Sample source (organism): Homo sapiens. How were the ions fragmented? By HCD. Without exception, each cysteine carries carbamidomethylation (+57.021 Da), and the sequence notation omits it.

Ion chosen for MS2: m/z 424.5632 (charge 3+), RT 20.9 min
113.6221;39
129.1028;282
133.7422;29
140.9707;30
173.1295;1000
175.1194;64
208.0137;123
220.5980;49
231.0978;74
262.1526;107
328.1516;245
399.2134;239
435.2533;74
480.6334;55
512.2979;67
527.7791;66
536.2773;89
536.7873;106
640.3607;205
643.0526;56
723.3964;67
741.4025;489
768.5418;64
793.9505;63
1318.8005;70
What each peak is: 175.1194 -> y1 +R; 262.1526 -> y2 +S; 399.2134 -> y3 +H; 512.2979 -> y4 +L; 640.3607 -> y5 +Q; 741.4025 -> y6 +T; 435.2533 -> y7++ +K; 536.2773 -> y9++ +SD; 723.3964 -> y6-H2O; 527.7791 -> y9-NH3++; 173.1295 -> a2
Interpretation: SLSDKTQLHSR
ID confidence: very strong
Mods: none | Elemental formula: C52H90N18O19 | Source protein: Fermitin family homolog 3 (FERMT3, Q86UX7) | Protein positions: 218-228 | Species: Homo sapiens | Residues the ladder does not order: S1-L2, S3-D4